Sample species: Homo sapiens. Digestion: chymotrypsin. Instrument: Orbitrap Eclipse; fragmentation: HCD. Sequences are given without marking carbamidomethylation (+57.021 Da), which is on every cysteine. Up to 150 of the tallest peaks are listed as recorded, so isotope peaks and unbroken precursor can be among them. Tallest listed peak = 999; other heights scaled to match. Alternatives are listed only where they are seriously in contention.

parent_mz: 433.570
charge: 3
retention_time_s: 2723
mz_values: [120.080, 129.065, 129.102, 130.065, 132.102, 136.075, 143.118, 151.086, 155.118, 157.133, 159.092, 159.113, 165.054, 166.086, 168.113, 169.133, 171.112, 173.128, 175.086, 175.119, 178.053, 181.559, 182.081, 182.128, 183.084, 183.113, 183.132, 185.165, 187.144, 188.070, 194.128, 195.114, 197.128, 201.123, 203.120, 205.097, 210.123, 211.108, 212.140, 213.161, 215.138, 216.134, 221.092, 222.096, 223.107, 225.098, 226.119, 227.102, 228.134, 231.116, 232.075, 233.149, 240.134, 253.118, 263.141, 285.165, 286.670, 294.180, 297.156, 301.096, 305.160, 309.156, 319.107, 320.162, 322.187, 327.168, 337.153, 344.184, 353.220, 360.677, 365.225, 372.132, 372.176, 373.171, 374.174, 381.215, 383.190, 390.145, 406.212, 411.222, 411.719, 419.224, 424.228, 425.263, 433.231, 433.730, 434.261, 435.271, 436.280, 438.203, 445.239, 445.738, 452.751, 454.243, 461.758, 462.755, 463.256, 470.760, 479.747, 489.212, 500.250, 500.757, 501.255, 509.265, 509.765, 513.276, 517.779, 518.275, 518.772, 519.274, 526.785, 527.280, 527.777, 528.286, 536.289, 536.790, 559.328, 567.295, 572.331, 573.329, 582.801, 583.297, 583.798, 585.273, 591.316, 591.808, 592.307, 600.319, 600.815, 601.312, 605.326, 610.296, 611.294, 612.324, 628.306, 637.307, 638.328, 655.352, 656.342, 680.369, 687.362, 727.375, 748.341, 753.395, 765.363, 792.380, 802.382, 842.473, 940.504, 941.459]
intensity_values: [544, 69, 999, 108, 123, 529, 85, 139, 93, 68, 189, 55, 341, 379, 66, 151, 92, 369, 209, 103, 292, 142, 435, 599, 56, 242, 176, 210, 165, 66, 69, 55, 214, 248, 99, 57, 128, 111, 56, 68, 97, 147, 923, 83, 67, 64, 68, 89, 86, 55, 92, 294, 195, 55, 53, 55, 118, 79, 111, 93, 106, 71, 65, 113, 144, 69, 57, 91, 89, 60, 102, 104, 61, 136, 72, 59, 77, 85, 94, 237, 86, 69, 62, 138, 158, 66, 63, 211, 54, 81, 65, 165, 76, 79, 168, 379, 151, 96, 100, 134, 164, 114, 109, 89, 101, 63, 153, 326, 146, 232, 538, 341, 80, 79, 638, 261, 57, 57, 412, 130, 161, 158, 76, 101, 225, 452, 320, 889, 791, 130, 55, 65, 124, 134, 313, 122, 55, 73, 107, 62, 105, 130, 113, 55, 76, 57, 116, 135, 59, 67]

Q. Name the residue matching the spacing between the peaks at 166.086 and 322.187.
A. The peaks are 156.101 apart, matching arginine (R) with residue mass 156.101.

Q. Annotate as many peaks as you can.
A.
166.086 y1
322.187 y2
435.271 y3
572.331 y4
286.670 y4^2
687.362 y5
344.184 y5^2
802.382 y6
479.747 y7^2
536.289 y8^2
600.319 y9^2
228.134 b2
727.375 b6
305.160 y2-17
941.459 y7-17
591.316 y9-18^2
591.808 y9-17^2
210.123 b2-18
211.108 b2-17
500.250 IRDD internal
513.276 QIRD internal
120.080 imm F
501.255 IRDD internal isotope
536.790 y8^2 isotope
573.329 y4 isotope
592.307 y9-17^2 isotope
600.815 y9^2 isotope
601.312 y9^2 2nd isotope

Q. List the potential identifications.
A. VQIRDDHIRF (secure)

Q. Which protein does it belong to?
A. Cytoplasmic FMR1-interacting protein 2 (CYFIP2, Q96F07), residues 350 to 359.

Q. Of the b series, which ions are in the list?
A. b2 and b6.

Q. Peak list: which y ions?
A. y1, y2, y3, y4, y5, y6, y7, y8 and y9.